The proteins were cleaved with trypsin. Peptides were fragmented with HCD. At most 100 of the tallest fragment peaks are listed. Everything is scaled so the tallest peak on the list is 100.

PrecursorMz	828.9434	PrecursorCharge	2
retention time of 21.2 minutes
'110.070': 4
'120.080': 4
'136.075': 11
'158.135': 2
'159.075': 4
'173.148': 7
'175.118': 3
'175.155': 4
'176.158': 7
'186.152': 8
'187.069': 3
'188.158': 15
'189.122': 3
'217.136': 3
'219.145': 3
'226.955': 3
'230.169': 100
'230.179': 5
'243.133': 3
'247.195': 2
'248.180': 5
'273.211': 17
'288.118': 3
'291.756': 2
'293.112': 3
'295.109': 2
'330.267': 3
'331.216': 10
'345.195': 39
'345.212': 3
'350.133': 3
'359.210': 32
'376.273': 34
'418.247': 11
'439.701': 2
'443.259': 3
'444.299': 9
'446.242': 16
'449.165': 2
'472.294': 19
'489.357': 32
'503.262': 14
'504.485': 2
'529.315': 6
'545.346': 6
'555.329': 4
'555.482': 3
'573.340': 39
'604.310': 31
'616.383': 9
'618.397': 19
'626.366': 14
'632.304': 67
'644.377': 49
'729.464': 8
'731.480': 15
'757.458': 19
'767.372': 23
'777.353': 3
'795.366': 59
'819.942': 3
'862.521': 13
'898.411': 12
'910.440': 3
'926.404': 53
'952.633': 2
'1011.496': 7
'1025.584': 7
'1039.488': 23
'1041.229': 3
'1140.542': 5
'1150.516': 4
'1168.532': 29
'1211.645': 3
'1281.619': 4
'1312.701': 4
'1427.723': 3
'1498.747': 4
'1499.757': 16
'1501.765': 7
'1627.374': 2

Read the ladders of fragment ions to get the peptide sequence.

The precursor ion (m/z 828.9434, charge 2+) has a neutral mass of 1655.872 Da.

y series, read from the C-terminus, beginning at water plus a proton (19.018):
y1 376.273: +357.255 = K(+229.16)
y2 489.357: +113.084 = L/I
y3 618.397: +129.040 = E
y4 731.480: +113.083 = L/I
y5 862.521: +131.041 = M
y6 1025.584: +163.063 = Y
y? 1211.645: +186.061 = perhaps W, or A + D, or E + G (order unknown)
y? 1312.701: +101.056 = T
Step from the final y ion to the whole peptide (MH+): 344.18 = D with the terminal +229.16

Reading the b ions from the N-terminus, with a proton (1.007) as the start:
b1 345.195: +344.188 = D with the terminal +229.16
b2 446.242: +101.047 = T
b3 503.262: +57.020 = G
b4 632.304: +129.042 = E
b5 795.366: +163.062 = Y
b6 926.404: +131.038 = M
b7 1039.488: +113.084 = L/I
b8 1168.532: +129.044 = E
b9 1281.619: +113.087 = L/I
Taking water and the last b ion from MH+ leaves 357.25 = K(+229.16)

Assigned peptide (+229.16)-DTGEYMLELK(+229.16), theoretical mass 1655.885 Da. Telling L from I takes more than these masses.

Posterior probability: 99%
Peak identities:
136.075,Y immonium
159.075,TG internal
187.069,GE internal
230.169,tag ion
243.133,LE internal
288.118,TGE internal
293.112,EY internal
295.109,YM internal
345.195,b_1
350.133,GEY internal
376.273,y_1
418.247,a_2
446.242,b_2
489.357,y_2
503.262,b_3
604.310,a_4
618.397,y_3
632.304,b_4
731.480,y_4
767.372,a_5
777.353,b_5-H2O
795.366,b_5
819.942,prec-H2O^2
862.521,y_5
898.411,a_6
926.404,b_6
1011.496,a_7
1025.584,y_6
1039.488,b_7
1140.542,a_8
1150.516,b_8-H2O
1168.532,b_8
1211.645,y_8
1281.619,b_9
1312.701,y_9